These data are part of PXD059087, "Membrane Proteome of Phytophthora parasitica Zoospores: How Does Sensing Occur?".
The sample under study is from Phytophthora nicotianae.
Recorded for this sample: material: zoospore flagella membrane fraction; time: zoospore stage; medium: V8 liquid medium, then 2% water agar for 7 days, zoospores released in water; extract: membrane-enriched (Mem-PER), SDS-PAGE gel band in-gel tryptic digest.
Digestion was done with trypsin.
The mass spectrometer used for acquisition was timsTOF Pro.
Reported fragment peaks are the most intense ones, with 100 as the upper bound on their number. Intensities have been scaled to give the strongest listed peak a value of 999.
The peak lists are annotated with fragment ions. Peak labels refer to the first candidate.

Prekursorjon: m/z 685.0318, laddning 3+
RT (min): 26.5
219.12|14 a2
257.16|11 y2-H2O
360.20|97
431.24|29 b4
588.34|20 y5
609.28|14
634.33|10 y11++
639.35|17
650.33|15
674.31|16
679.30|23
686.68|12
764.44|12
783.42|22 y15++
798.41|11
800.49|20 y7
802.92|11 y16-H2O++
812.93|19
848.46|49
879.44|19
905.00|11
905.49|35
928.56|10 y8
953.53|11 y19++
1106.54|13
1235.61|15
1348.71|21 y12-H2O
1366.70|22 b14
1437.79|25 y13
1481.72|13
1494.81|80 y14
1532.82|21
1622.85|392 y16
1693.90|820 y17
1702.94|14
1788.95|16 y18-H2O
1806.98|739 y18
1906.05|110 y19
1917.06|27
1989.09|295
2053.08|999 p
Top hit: M(ox)VIAGAGAVDHSQLVELAQK
ID confidence: 99%
Theoretical neutral mass: 2052.0674 Da
Precursor error: +3.0 ppm
Matched intensity: 82%
Bonds covered: 12 of 19
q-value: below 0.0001
Measured neutral mass: 2052.074 Da
Order not shown by the fragments: A8-V9, D10-S12, E16-K20